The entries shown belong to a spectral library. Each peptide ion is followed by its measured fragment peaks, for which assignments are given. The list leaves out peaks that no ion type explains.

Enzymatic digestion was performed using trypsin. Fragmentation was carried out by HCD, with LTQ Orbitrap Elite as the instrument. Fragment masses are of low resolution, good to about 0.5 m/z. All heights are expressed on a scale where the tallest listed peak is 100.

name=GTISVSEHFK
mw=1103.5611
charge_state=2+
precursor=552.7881
m/z Height ion
129.15 7.5 y1-H2O
131.05 8.8 a2
147.06 5.2 y1
158.96 17.3 b2
254.06 21.7 b3-H2O
272.17 3.0 b3
294.19 11.0 y2
341.16 9.3 b4-H2O
359.24 8.5 b4
417.39 11.7 y7 2+
431.22 11.7 y3
473.97 30.3 y8 2+
524.49 4.7 y9 2+
543.71 15.9 precursor-H2O 2+
560.36 5.2 y4
647.35 43.8 y5
648.31 13.8 y5 13C
746.41 32.0 y6
747.43 12.0 y6 13C
815.47 4.0 y7-H2O
833.43 100.0 y7
834.42 38.4 y7 13C
946.55 17.2 y8
947.53 9.4 y8 13C
$$$$
Chance of being right: 99%

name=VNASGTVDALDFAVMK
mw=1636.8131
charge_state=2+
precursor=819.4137
m/z Height ion
147.13 22.8 y1
186.12 34.0 a2
197.06 29.1 b2-NH3
214.06 100.0 b2
278.12 31.6 y2
285.11 38.9 b3
377.27 18.1 y3
448.31 27.0 y4
512.33 25.4 b6-H2O
595.28 19.9 y5
710.44 37.5 y6
810.44 20.7 precursor-H2O 2+
894.60 27.7 y8
1009.53 61.0 y9
1010.49 25.5 y9 13C
1108.75 41.0 y10
1266.65 67.6 y12
1267.68 19.2 y12 13C
1353.79 21.3 y13
$$$$
Chance of being right: 99%

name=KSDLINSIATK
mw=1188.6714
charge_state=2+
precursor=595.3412
m/z Height ion
129.09 100.0 y1-H2O
147.12 29.5 y1
216.14 15.3 b2
230.25 13.7 y2-H2O
248.11 28.8 y2
319.21 33.8 y3
331.11 17.4 b3
432.36 13.2 y4
519.41 22.3 y5
557.44 14.2 b5
586.68 76.1 precursor-H2O 2+
587.32 53.5 precursor-NH3 2+
633.35 28.4 y6
746.54 28.4 y7
758.55 12.6 b7
859.61 15.1 y8
942.56 14.1 b9
974.61 25.9 y9
975.59 12.4 y9 13C
1043.64 19.0 b10
1044.70 12.4 b10 13C
1061.67 81.4 y10
1062.74 40.7 y10 13C
$$$$
Chance of being right: 99%

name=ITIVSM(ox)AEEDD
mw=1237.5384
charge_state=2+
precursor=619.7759
m/z Height ion
134.06 75.1 y1
187.12 33.1 a2
197.11 22.8 b2-H2O
215.11 38.9 b2
249.09 100.0 y2
310.24 93.4 b3-H2O
328.20 23.3 b3
378.07 21.0 y3
399.22 25.0 a4
427.23 24.8 b4
661.31 24.5 b6
732.46 17.4 b7
$$$$
Chance of being right: 99%

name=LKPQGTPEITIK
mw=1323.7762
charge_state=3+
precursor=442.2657
m/z Height ion
129.11 100.0 y1-H2O
147.11 20.1 y1
234.23 6.3 b4 2+
242.22 11.4 b2
260.23 11.0 y2
313.35 6.3 b6 2+
339.28 6.3 b3
350.60 62.7 y6 2+
361.27 19.7 y3
426.48 6.5 b8 2+
439.31 6.0 a4
467.29 6.1 b4
474.37 19.6 y4
533.52 25.1 b10 2+ or y10-H2O 2+
542.34 8.4 y10 2+
585.42 12.4 y5-H2O
603.40 15.5 y5
606.55 10.7 y11 2+
608.32 6.1 b6-NH3
700.47 74.3 y6
701.43 20.1 y6 13C
$$$$
Chance of being right: 99%